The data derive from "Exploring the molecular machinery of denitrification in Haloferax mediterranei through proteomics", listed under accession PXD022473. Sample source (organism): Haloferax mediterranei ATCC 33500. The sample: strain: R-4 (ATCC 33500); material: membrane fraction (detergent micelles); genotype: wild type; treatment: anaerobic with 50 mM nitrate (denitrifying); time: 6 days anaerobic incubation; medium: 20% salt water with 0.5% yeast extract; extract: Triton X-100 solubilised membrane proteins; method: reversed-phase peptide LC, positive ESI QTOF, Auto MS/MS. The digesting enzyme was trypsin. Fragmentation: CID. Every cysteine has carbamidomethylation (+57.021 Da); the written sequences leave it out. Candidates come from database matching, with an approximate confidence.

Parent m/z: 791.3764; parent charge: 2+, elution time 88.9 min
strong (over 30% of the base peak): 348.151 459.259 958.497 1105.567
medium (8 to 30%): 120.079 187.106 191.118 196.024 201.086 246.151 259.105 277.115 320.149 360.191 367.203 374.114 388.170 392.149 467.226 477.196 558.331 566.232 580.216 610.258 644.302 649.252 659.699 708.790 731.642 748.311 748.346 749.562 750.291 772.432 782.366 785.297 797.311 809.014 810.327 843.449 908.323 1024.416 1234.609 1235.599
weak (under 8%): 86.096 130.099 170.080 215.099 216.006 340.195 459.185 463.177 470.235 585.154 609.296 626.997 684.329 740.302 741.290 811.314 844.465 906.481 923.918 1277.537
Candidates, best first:
- [Acetyl]-SFAEFDADVVVNAR - very high
Chemical formula: C70H104N18O24; Calculated monoisotopic mass: 1580.7471 Da; Mass error: -5.6 ppm; Matched intensity: 45%; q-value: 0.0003; Precursor neutral mass: 1580.738 Da
Fragment matches: Imm-F = 120.079, internal AE = 201.086, b2-H2O = 259.105, b2 = 277.115, b3 = 348.151, b4-H2O = 459.185, y4 = 459.259, internal AEFD = 463.177, b4 = 477.196, y5 = 558.331, y11-NH3 2+ = 609.296, y7 = 772.432, p-H2O 2+ = 782.366, b7 = 810.327, y9 = 958.497, b9 = 1024.416, y10 = 1105.567, y11 = 1234.609